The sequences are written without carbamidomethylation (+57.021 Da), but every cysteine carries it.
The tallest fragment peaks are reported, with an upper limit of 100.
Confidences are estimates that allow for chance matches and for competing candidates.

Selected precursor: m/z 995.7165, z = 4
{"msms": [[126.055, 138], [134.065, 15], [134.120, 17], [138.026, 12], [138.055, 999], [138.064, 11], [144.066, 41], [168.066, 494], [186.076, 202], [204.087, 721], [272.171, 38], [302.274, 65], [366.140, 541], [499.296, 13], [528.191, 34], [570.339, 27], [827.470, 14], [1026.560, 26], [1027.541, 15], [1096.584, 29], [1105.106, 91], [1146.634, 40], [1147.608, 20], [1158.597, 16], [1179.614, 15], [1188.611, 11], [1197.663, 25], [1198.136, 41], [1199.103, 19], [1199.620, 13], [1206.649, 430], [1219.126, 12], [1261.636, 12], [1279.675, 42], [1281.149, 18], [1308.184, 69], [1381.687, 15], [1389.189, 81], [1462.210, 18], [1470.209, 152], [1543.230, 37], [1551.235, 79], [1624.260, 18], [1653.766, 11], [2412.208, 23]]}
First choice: LGLGNNKITDIEN(HexNAc4Hex5Fuc1)GSLANIPR at M+2
Confidence: 90%
Modifications: an N-glycan of composition HexNAc4Hex5Fuc1 on N13; Calculated mass: 3976.8258 Da; Cleavages seen: 5 of 20; Protein match: Asporin (ASPN, Q9BXN1); Residues the ladder does not order: L1-D10, I11-N13, G14-L16, N18-I19, P20-R21
Assignments: 272.17 = y2+, 499.30 = y4+, 570.34 = y5+, 827.47 = y8+, 1026.56 = b10+, 1381.69 = y13-H2O+, 138.06 = HexNAc fragment, 144.07 = HexNAc fragment, 168.07 = HexNAc-2H2O, 186.08 = HexNAc-H2O, 204.09 = HexNAc, 366.14 = HexHexNAc, 528.19 = Hex2HexNAc, 1105.11 = Y0++, 1206.65 = Y1++, 1279.68 = Y1+Fuc++, 1308.18 = Y2++, 1389.19 = Y3++, 1470.21 = Y4++, 1551.24 = Y5++

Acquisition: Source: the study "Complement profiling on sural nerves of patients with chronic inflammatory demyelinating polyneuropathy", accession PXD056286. The material is from Homo sapiens. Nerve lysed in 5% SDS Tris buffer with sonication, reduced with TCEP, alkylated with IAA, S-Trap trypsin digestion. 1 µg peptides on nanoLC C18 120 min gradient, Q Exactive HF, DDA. Cleaved with trypsin. Instrument = Q Exactive HF; fragmentation = HCD.